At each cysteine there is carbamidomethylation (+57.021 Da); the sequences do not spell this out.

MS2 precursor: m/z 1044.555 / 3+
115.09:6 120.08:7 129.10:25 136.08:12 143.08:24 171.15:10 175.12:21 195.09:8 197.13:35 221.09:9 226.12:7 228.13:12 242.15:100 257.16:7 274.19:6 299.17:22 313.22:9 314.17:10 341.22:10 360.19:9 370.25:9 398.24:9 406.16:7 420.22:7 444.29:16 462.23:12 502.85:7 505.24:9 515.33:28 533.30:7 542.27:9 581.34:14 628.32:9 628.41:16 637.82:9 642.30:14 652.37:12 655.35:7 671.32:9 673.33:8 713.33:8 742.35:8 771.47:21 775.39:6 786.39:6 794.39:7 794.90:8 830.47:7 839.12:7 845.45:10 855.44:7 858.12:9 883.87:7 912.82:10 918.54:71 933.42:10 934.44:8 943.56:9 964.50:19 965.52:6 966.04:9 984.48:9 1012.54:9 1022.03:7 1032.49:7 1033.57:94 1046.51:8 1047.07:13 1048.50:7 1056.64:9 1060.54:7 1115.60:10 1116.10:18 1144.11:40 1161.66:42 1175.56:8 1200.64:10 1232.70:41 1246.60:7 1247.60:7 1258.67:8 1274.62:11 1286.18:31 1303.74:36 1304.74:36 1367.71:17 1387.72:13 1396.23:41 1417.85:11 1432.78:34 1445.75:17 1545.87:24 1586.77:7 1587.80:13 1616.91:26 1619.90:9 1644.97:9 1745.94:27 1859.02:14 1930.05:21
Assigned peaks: 175.12 (y1), 274.19 (y2), 444.29 (y4), 515.33 (y5), 628.41 (y6), 771.47 (y7), 918.54 (y8), 1033.57 (y9), 1161.66 (y10), 581.34 (y10²⁺), 1232.70 (y11), 1303.74 (y12), 652.37 (y12²⁺), 1432.78 (y13), 1545.87 (y14), 1616.91 (y15), 1745.94 (y16), 1859.02 (y17), 1930.05 (y18), 1047.07 (y19²⁺), 1115.60 (y20²⁺), 1144.11 (y21²⁺), 1200.64 (y22²⁺), 1286.18 (y24²⁺), 1367.71 (y25²⁺), 1396.23 (y26²⁺), 1445.75 (y27²⁺), 143.08 (b2), 242.15 (b3), 341.22 (b4), 398.24 (b5), 845.45 (b9), 257.16 (y2-NH3), 370.25 (y3-NH3), 1387.72 (y26-NH3²⁺), 628.32 (b13-H2O²⁺), 115.09 (a2), 313.22 (a4), 195.09 (internal GH), 221.09 (internal GY), 228.13 (internal NI), 314.17 (internal AIE), 406.16 (internal DFE(me)), 462.23 (internal AKDF), 120.08 (F immonium), 136.08 (Y immonium), 1116.10 (y20²⁺ M+1), 1304.74 (y12 M+1)
Peptide candidates:
* AAVVGYGNIGHYAIEALEAAKDFE(me)IAGIVR 90%
Modified residues: methylation on E24
Molecular formula: C143H223N37O42
Monoisotopic mass: 3130.6451 Da
Intensity explained: 68%
Bonds covered: 26 of 29

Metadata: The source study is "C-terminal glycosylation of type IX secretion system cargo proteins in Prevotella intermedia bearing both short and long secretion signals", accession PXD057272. Biological source: Prevotella intermedia ATCC 25611 = DSM 20706. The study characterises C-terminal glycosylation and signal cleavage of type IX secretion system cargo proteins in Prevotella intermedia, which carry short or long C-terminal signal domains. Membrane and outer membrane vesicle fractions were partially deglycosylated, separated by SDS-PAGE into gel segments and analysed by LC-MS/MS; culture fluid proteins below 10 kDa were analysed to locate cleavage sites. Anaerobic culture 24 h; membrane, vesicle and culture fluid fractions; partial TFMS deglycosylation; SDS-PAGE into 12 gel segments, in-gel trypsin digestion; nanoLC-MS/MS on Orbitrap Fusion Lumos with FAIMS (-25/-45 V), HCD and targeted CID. Conditions of this sample: strain: ATCC 25611; medium: brain-heart infusion and tryptic soy broth with hemin, vitamin K and cysteine; time: 24 h growth. Protease used: trypsin. Note that the instrument was Orbitrap Fusion Lumos.